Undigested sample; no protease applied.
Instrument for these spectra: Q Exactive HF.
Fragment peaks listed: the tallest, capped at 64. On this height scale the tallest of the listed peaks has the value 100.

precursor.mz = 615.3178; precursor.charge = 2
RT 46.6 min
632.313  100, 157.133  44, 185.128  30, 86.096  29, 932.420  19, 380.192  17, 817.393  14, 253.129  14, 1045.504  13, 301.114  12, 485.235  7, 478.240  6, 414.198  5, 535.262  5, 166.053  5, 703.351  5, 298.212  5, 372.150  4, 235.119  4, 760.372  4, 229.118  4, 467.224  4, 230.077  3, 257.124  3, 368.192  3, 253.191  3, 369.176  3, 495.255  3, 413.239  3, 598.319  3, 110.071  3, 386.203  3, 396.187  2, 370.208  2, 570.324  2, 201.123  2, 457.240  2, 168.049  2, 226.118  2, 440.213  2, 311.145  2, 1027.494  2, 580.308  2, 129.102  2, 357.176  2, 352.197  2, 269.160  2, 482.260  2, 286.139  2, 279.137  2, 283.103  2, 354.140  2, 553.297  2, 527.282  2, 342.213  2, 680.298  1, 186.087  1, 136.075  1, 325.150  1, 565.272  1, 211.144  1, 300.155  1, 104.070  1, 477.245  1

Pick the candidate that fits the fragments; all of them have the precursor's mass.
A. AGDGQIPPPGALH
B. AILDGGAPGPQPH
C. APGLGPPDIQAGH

It is B, AILDGGAPGPQPH.

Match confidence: 0.99
Peaks accounted for:
| m/z | ion |
|---|---|
| 632.313 | y6 |
| 157.133 | a2 |
| 185.128 | b2 |
| 86.096 | imm L/I |
| 932.420 | y10 |
| 380.192 | internal-PGPQ |
| 817.393 | y9 |
| 253.129 | y2 |
| 1045.504 | y11 |
| 301.114 | internal-DGGA |
| 478.240 | y4 |
| 535.262 | y5 |
| 703.351 | y7 |
| 298.212 | b3 |
| 235.119 | y2-H2O |
| 760.372 | y8 |
| 229.118 | internal-LD |
| 230.077 | internal-DGG |
| 413.239 | b4 |
| 598.319 | b7 |
| 110.071 | imm H |
| 570.324 | a7 |
| 201.123 | internal-LD-CO |
| 226.118 | internal-PQ |
| 1027.494 | y11-H2O |
| 580.308 | b7-H2O |
| 286.139 | internal-LDG |
| 527.282 | b6 |
| 186.087 | internal-GGA |
| 477.245 | internal-PGPQP |